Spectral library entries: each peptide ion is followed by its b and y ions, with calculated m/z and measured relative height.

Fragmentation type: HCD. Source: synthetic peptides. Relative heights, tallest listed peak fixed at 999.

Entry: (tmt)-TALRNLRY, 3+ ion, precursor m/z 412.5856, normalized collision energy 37
182.081	120	y1
331.218	330	b1
336.224	230	b4^2
338.182	80	y2
393.245	290	b5^2
402.255	999	b2
449.787	80	b6^2
451.266	130	y3
453.269	60	y7^2
515.339	250	b3
565.309	260	y4

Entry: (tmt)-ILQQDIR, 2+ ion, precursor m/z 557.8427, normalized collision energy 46
175.119	649	y1
288.203	999	y2
343.254	360	b1
403.230	20	y3
456.338	260	b2
531.289	10	y4
584.397	150	b3
659.347	20	y5
712.456	30	b4
772.431	30	y6
827.482	80	b5

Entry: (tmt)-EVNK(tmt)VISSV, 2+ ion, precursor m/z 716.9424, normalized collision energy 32
205.118	30	y2
292.150	20	y3
359.213	220	b1
458.281	100	b2
465.295	220	b4^2
514.829	689	b5^2
571.371	999	b6^2
614.887	490	b7^2
658.403	310	b8^2
929.582	20	b4
975.604	50	y7
1028.651	20	b5
1074.672	70	y8
1141.734	10	b6

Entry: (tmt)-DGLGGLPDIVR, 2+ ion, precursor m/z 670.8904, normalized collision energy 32
175.119	519	y1
274.187	50	y2
345.197	310	b1
387.271	999	y3
402.219	100	b2
502.298	10	y4
515.303	180	b3
572.324	70	b4
599.351	120	y5
629.346	170	b5
712.435	20	y6
742.430	470	b6
769.457	40	y7
826.478	160	y8
939.562	30	y9
954.509	569	b8
996.584	210	y10
1067.593	110	b9
1166.662	100	b10

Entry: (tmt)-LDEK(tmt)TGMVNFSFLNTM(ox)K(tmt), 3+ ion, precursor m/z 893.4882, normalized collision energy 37
312.683	30	y3^2
343.254	150	b1
376.276	649	y1
458.281	470	b2
472.794	60	b4^2
523.311	160	y2
551.829	340	b6^2
587.324	140	b3
617.349	649	b7^2
624.359	80	y3
666.883	400	b8^2
723.905	999	b9^2
738.402	210	y4
797.439	390	b10^2
840.955	559	b11^2
851.486	90	y5
914.489	310	b12^2
971.031	200	b13^2
1028.053	70	b14^2
1085.586	60	y7
1102.651	60	b6
1233.691	70	b7

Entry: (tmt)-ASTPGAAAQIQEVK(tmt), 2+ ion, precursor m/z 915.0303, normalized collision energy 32
301.207	380	b1
376.276	699	y1
388.239	470	b2
475.344	430	y2
489.287	999	b3
604.387	280	y3
643.361	130	b5
670.890	230	y11^2
714.398	310	b6
721.414	30	y12^2
732.445	430	y4
785.435	300	b7
845.529	280	y5
856.473	230	b8
973.588	170	y6
984.531	370	b9
1044.625	240	y7
1097.615	200	b10
1115.662	200	y8
1186.699	80	y9
1225.674	130	b11
1243.721	100	y10
1340.774	779	y11
1354.716	220	b12
1441.821	90	y12
1453.785	140	b13
1528.853	140	y13

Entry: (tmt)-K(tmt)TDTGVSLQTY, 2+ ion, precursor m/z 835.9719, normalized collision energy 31
182.081	130	y1
283.129	120	y2
411.187	40	y3
481.290	120	b5^2
530.824	330	b6^2
574.340	879	b7^2
587.428	60	b1
630.882	500	b8^2
688.476	20	b2
694.911	999	b9^2
745.435	230	b10^2
803.503	110	b3
904.550	30	b4
961.572	70	b5
1060.640	130	b6
1147.672	130	b7
1260.756	130	b8
1388.815	60	b9

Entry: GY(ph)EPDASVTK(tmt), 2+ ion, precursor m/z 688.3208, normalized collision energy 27
301.058	340	b2
376.276	280	y1
430.101	749	b3
473.774	999	y7^2
477.323	709	y2
538.295	180	y8^2
576.392	360	y3
642.181	90	b5
663.424	569	y4
713.218	290	b6
734.461	280	y5
800.250	110	b7
849.488	90	y6
899.318	60	b8
946.541	709	y7

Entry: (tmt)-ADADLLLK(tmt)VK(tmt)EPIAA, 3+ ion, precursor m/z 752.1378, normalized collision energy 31
301.207	107	b1
371.229	125	y4
416.234	321	b2
487.271	18	b3
500.271	36	y5
602.298	464	b4
649.908	410	b8^2
657.431	125	y8^2
699.442	999	b9^2
713.974	143	y9^2
715.382	107	b5
770.516	71	y10^2
827.058	500	y11^2
828.466	125	b6
857.529	143	y6
878.071	89	b10^2
884.571	18	y12^2
920.090	178	y13^2
941.551	54	b7
942.592	196	b11^2
956.598	125	y7
977.603	71	y14^2
1313.856	36	y8

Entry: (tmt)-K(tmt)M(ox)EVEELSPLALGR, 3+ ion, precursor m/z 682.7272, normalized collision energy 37
175.119	534	y1
232.140	150	y2
294.218	219	b1^2
313.703	192	y6^2
345.224	123	y3
357.219	27	y7^2
367.735	55	b2^2
416.262	260	y4
432.257	342	b3^2
481.791	123	b4^2
529.346	164	y5
546.312	246	b5^2
587.428	96	b1
610.833	561	b6^2
626.398	999	y6
667.375	287	b7^2
710.892	452	b8^2
713.430	753	y7
759.418	41	b9^2
815.960	110	b10^2
826.515	452	y8
851.479	55	b11^2
863.506	55	b3
936.531	41	b13^2
955.557	315	y9
1084.600	329	y10
1183.668	192	y11
1220.660	14	b6
1312.711	82	y12
1420.776	14	b8